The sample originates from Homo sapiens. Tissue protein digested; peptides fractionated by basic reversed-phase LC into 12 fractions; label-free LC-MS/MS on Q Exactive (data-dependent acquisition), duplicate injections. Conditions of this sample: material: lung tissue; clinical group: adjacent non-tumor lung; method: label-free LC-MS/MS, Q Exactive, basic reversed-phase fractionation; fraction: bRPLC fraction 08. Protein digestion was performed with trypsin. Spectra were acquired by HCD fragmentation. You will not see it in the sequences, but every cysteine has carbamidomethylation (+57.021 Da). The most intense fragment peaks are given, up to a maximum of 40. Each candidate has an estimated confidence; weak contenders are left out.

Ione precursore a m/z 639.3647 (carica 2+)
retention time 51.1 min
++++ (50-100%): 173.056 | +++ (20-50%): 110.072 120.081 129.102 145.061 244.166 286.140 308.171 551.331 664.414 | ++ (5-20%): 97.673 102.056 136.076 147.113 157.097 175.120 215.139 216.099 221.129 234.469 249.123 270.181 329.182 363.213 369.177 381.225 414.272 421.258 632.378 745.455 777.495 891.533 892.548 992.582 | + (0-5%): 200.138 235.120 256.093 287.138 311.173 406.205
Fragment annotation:
102.056: imm. E
110.072: imm. H
129.102: y1-H2O
145.061: a1
147.113: y1
173.056: b1
215.139: LT internal
216.099: TN internal
235.120: HP internal
244.166: y2
286.140: b2
308.171: GLH internal
311.173: LTN-H2O internal
329.182: LTN internal
363.213: y3-H2O
369.177: b3-H2O
381.225: y3
421.258: LGLH internal
551.331: y5
664.414: y6
777.495: y7
891.533: y8
992.582: y9
ID: (carb)-ELTNLLGLHPK
Assignment confidence: 99%
Elemental formula: C57H96N16O17
Theoretical neutral mass: 1276.7139 Da
Precursor error: +0.7 ppm
Order not fixed by the main ion series: G7-L8